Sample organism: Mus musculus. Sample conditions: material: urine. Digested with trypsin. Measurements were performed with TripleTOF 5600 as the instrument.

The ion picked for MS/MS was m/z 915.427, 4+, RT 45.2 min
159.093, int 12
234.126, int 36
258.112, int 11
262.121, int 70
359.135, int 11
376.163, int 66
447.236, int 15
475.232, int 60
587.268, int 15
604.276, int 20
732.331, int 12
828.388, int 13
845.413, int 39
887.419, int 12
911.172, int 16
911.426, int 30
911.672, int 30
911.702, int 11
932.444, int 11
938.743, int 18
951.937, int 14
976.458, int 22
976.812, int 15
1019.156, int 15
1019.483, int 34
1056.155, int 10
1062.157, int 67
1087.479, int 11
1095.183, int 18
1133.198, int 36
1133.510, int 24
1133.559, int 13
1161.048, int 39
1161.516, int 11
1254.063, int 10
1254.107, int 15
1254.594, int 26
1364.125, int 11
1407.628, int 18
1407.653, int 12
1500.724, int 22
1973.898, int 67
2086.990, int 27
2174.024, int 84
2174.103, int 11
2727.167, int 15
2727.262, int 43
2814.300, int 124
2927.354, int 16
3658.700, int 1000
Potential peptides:
1) NFNVEQISGYWFSIAEASDEREKIEEHGSMR (confidence 99%)
Modified residues: none | Elemental formula: C159H236N44O54S | Calculated monoisotopic mass: 3657.6794 Da | Backbone bonds with an ion: 17 of 30 | Source protein: Major urinary protein 21 (Mup21, Q80YX8) | Location: 28-58
Marked peaks: Imm-W (159.093), a2 (234.126), b2 (262.121), b3-NH3 (359.135), b3 (376.163), a4 (447.236), b4 (475.232), y5 (587.268), b5 (604.276), b6 (732.331), b7-NH3 (828.388), b7 (845.413), y15 2+ (887.419), parent-NH3 4+ (911.172), parent-NH3 4+ iso1 (911.426), parent-NH3 4+ iso2 (911.672), b8 (932.444), y16 2+ (951.937), y25 3+ (976.458), y26 3+ (1019.156), y26 3+ iso1 (1019.483), y27 3+ (1062.157), y28 3+ (1095.183), y29 3+ (1133.198), y20 2+ (1161.048), y21 2+ (1254.063), y23 2+ (1364.125), b24 2+ (1407.653), y12 (1500.724), y17 (1973.898), y18 (2086.990), y19 (2174.024), y23 (2727.262), b24 (2814.300), y25 (2927.354), parent (3658.700)